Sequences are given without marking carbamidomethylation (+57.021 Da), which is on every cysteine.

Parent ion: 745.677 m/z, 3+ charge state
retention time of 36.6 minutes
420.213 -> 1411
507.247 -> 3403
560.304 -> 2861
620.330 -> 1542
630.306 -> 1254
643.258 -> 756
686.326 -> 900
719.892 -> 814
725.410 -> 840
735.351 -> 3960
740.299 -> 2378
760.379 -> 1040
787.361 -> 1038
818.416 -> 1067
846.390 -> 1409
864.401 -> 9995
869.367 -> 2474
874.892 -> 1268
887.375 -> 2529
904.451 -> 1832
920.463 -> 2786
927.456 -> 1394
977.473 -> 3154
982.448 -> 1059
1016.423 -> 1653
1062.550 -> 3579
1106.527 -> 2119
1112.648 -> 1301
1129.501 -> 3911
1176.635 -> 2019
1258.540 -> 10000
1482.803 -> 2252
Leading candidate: IEFPHNEFDEIEDISDTGK [highly likely]
Share of listed intensity explained: 55%; Cleavages seen: 8 of 18; Precursor neutral mass: 2234.009 Da
Annotation: 420.213 is y4, 507.247 is y5, 620.330 is y6, 735.351 is y7, 864.401 is y8, 977.473 is y9, 1106.527 is y10, 874.892 is y15(2+), 1129.501 is b9, 1258.540 is b10, 686.326 is b11(2+), 846.390 is y8-18

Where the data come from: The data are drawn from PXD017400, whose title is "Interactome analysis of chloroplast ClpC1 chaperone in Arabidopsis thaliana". The sample material stems from Arabidopsis thaliana. Recorded for this sample: material: rosette leaf, StrepTactin affinity eluate. Cleaved with trypsin. The spectra were recorded on Q Exactive.